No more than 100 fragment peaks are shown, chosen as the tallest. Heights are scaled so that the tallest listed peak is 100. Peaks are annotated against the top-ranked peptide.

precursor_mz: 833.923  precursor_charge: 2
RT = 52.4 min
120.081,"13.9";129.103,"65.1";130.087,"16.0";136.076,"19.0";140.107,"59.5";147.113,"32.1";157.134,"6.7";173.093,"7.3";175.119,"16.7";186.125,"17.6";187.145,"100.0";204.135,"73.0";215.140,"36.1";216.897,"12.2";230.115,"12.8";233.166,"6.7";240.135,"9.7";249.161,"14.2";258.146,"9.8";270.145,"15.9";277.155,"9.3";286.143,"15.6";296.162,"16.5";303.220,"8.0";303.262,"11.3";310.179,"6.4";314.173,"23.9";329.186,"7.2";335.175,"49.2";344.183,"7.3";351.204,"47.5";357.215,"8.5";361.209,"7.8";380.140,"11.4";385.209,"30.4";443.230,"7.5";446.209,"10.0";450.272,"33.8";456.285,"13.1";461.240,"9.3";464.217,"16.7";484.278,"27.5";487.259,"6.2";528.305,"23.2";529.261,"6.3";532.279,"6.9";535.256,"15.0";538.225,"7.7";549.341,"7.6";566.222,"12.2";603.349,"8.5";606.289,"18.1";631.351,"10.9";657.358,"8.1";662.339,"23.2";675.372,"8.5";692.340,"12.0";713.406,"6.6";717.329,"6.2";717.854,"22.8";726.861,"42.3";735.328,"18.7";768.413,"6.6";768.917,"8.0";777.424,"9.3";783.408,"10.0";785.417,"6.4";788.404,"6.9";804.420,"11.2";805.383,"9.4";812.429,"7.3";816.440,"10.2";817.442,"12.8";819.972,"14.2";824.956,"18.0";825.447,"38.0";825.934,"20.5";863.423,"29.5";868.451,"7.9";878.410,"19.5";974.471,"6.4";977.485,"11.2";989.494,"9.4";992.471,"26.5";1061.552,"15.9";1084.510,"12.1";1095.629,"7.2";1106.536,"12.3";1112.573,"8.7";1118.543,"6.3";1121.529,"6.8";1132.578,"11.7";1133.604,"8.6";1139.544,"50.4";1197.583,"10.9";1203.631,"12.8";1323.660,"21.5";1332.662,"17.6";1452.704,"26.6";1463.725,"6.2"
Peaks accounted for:
187.145,a2
204.135,y2
129.103,y1-H2O
1139.544,y10
335.175,y3
726.861,y12^2
215.140,b2
147.113,y1
863.423,y8
1452.704,y12
992.471,y9
314.173,internal EK(prop)
528.305,b4
662.339,y11^2
717.854,y12-H2O^2
1323.660,y11
735.328,y7
606.289,y6
1332.662,b11
186.125,y2-H2O
464.217,y4
296.162,internal EK(prop)-H2O
130.087,y1-NH3
1061.552,b8
535.256,y5
120.081,immonium F
1203.631,b10
1132.578,b9
804.420,b6
446.209,y4-H2O
783.408,y13^2
258.146,internal EK
240.135,internal EK-H2O
461.240,internal EK(prop)F
675.372,b5
657.358,b5-H2O
443.230,internal EK(prop)F-H2O
344.183,b3
329.186,internal KEA
1121.529,y10-H2O
974.471,y9-H2O
717.329,y7-H2O
1463.725,b12
Suggested sequence: TIEK(prop)FEKEAAEMGK (90%)
Modifications: propionylation on K4
Calculated mass: 1665.8284 Da
Matched intensity: 56%
Bonds covered: 13 of 13
Precursor neutral mass: 1665.831 Da
Residues whose order the peaks leave open: none

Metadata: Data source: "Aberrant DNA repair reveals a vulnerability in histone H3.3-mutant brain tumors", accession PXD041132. Species: Homo sapiens. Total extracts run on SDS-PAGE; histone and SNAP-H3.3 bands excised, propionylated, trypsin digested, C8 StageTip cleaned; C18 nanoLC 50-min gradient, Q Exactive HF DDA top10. Sample conditions: strain: U2OS; material: cells (histone gel bands from total extract). Protease for the digest: trypsin. The peptide ions were fragmented by HCD; the mass spectrometer was Q Exactive HF.